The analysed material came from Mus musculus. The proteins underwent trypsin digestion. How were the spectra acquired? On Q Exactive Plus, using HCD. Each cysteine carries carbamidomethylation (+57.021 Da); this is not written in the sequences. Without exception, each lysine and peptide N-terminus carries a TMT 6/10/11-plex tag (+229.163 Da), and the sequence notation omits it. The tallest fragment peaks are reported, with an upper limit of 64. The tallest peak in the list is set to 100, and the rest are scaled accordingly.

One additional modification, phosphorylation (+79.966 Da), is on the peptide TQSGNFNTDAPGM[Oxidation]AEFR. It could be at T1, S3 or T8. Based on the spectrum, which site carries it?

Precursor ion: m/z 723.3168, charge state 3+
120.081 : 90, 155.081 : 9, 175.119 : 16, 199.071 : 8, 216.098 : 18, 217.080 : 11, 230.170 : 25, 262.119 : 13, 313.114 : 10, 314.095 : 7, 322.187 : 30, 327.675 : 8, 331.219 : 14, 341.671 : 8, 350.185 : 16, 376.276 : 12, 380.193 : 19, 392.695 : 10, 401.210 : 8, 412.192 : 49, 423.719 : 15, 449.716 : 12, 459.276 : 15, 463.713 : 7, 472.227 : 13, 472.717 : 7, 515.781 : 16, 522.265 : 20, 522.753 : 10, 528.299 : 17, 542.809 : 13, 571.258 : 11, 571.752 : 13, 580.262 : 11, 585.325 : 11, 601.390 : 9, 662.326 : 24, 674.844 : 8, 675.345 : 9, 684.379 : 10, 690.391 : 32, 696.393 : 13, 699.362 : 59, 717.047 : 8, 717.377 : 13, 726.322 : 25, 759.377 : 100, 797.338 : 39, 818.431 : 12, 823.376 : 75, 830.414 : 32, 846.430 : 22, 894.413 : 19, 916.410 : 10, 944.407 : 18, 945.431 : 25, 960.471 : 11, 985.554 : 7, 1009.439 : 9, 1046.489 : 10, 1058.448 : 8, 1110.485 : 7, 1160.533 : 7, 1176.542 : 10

Modification site S3, peptide TQS[Phospho]GNFNTDAPGM[Oxidation]AEFR. Judged by b1 at 331.219 and b2 at 459.276, the fit is to S3 and not to T1. Putting the modification on S3 matches b5 at 797.338, b6 at 944.407 and b7 at 1058.448; putting it on T8 does not.

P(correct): 0.99
Peak labels: 120.081 (imm F); 155.081 (int. PG); 175.119 (y1); 199.071 (int. TD-H2O); 216.098 (int. NT); 217.080 (int. TD); 230.170 (whole tag); 262.119 (int. NF); 322.187 (y2); 331.219 (b1); 380.193 (y7-CH4SO(2+)); 412.192 (y7(2+)); 459.276 (b2); 522.265 (y4); 528.299 (b3-H3PO4); 585.325 (b4-H3PO4); 662.326 (y6-CH4SO); 699.362 (b5-H3PO4); 726.322 (y6); 759.377 (y7-CH4SO); 797.338 (b5); 823.376 (y7); 830.414 (y8-CH4SO); 846.430 (b6-H3PO4); 894.413 (y8); 916.410 (a6); 944.407 (b6); 960.471 (b7-H3PO4); 1009.439 (y9); 1046.489 (y10-CH4SO); 1058.448 (b7); 1110.485 (y10); 1160.533 (y11-CH4SO); 1176.542 (b9-H3PO4)